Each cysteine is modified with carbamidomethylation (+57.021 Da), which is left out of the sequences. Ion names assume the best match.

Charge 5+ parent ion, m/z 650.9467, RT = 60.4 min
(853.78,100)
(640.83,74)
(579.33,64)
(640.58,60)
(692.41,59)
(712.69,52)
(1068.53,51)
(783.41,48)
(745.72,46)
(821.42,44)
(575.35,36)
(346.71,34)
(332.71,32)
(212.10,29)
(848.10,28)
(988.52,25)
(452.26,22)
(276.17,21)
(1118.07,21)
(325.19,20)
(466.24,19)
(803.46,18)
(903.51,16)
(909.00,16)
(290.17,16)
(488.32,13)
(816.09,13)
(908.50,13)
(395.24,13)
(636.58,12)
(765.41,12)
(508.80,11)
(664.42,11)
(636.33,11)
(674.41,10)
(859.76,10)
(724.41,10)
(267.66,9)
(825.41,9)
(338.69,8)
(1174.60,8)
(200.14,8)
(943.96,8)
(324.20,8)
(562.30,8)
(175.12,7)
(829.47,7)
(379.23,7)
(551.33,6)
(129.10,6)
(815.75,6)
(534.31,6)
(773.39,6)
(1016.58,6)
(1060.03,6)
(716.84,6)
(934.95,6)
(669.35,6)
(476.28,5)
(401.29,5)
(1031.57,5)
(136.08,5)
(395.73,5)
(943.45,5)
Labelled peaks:
mz,ion
175.12,y(1)
401.29,y(3)
488.32,y(4)
575.35,y(5)
674.41,y(6)
803.46,y(7)
1031.57,y(9)
765.41,y(13)^2
829.47,y(14)^2
908.50,y(16)^2
988.52,y(17)^2
1068.53,y(18)^2
712.69,y(18)^3
1118.07,y(19)^2
745.72,y(19)^3
1174.60,y(20)^2
783.41,y(20)^3
821.42,y(21)^3
853.78,y(22)^3
200.14,b(2)
466.24,b(4)
579.33,b(5)
290.17,b(5)^2
692.41,b(6)
346.71,b(6)^2
395.24,b(7)^2
903.51,b(8)
452.26,b(8)^2
1016.58,b(9)
508.80,b(9)^2
859.76,b(22)^3
1060.03,y(18)-NH3^2
562.30,b(5)-NH3
551.33,a(5)
664.42,a(6)
212.10,internal PN
325.19,internal LPN
909.00,y(16)^2 13C
Putative peptide: KAHEILPNLVCCSAKNLRDIDEVSSLLR
Assignment confidence: 0.99
PTMs: only the fixed ones | Formula: C138H236N42O44S2 | Intensity explained: 71% | Bond coverage: 19 of 27 | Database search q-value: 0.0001 | Taxon: Homo sapiens

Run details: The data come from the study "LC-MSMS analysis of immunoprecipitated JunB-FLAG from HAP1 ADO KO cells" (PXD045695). Biological source: Homo sapiens. Sample conditions: strain: HAP1; material: cells; genotype: ADO knockout, transfected with JUNB-FLAG plasmid; health: chronic myelogenous leukemia derived cell line; treatment: non-targeting control siRNA; dose: 25 nM siRNA; medium: IMDM; extract: JUNB-FLAG immunoprecipitation (Flag-Trap), Arg-C digest. Peptides were fragmented with HCD and the spectra were recorded on Orbitrap Eclipse.